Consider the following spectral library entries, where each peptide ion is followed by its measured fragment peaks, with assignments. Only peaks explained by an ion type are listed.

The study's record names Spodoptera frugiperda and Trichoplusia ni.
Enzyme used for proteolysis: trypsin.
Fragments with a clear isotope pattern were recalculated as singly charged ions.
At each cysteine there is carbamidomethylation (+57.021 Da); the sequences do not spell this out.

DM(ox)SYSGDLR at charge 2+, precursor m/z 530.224
136.076; 0.232 <imm Y>
158.092; 0.145 <y1-NH3>
175.119; 0.731 <y1>
199.071; 0.221 <b2-CH4SO>
263.070; 0.221 <b2>
271.175; 0.171 <y2-NH3>
286.104; 0.060 <b3-CH4SO>
288.203; 1.000 <y2>
332.091; 0.082 <b3-H2O>
460.252; 0.055 <y4>
547.283; 0.238 <y5>
710.346; 0.170 <y6>
779.364; 0.075 <y7-H2O>
797.378; 0.384 <y7>
Conf.: near certain, 99%